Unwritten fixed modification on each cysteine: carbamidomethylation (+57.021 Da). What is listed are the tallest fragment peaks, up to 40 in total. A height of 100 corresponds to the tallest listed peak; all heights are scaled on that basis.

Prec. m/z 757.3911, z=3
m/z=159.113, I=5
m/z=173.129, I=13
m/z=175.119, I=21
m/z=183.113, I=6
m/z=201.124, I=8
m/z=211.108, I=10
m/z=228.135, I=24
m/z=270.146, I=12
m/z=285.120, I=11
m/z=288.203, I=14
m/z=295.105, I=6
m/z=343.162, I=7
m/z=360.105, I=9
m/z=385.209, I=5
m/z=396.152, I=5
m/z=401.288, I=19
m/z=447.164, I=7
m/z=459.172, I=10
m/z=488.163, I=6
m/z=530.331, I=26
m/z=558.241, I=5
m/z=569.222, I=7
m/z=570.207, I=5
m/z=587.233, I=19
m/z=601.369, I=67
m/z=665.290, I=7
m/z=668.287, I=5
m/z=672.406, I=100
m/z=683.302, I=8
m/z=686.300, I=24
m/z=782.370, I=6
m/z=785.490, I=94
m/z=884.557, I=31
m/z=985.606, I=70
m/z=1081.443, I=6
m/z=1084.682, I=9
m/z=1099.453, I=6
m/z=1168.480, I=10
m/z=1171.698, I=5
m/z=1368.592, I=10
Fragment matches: y1 175.12, y2 288.20, y3 401.29, y4 530.33, y5 601.37, y6 672.41, y7 785.49, y8 884.56, y9 985.61, y10 1084.68, y11 1171.70, b2 228.14, b3 343.16, b5 587.23, b6 686.30, b11 1099.45, b2-NH3 211.11, b5-H2O 569.22, b5-NH3 570.21, b6-H2O 668.29, b11-H2O 1081.44, b12-H2O 1168.48, b14-H2O 1368.59, int. VT-CO 173.13, int. VT-H2O 183.11, int. VT 201.12, int. DDE 360.11, int. LAAE 385.21, int. DDEV 459.17, int. QDDE 488.16
Interpretation: VQDDEVGD[Dehydrated]GTTSVTVLAAELLR
How sure: low, 45%
Next best: VQDDEVGDGT[Dehydrated]TSVTVLAAELLR [very low, 20%]; VQDDEVGDGTT[Dehydrated]SVTVLAAELLR [very low, 20%]
Observed mass: 2269.151 Da

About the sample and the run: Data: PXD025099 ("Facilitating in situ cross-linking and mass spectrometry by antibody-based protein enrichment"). Sampled organism(s): Homo sapiens. The sample: treatment: no cross-linker; extract: anti-CCT antibody immunoprecipitation. Peptides were generated by digestion with trypsin. Instrument: Q Exactive HF, HCD.